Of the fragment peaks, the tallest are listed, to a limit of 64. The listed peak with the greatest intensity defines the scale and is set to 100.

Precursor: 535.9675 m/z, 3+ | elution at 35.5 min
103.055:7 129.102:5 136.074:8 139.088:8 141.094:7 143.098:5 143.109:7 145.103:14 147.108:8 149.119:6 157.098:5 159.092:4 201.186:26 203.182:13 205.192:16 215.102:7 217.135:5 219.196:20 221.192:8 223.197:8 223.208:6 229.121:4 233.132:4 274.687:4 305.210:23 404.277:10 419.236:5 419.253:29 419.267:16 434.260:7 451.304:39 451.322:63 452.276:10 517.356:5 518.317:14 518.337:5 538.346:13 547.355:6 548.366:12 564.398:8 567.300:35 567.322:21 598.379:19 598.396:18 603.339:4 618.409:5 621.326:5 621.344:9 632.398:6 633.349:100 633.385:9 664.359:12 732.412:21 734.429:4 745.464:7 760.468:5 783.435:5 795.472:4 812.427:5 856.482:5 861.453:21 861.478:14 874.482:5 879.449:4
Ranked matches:
1. (itraq8)-NVDVEFFK(itraq8) | 0.99
Formula: C61[13C]14H116N16[15N]2O20 | Intensity explained: 38% | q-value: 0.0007 | Species: Felis catus | Order taken from the database: none
Peak identities: 451.322 (y1) | 598.379 (y2) | 745.464 (y3) | 874.482 (y4) | 419.253 (b1) | 518.317 (b2) | 633.349 (b3) | 732.412 (b4) | 861.453 (b5) | 856.482 (y4-H2O) | 305.210 (tag ion)

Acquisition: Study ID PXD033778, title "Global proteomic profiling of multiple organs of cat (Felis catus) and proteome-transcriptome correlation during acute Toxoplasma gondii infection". The sample under study is from Felis catus. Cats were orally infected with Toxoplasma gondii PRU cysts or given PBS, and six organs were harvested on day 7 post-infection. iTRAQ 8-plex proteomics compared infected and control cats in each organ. Sample conditions: time: 7 days post-infection. The sample was digested using trypsin. Instrument: TripleTOF 5600.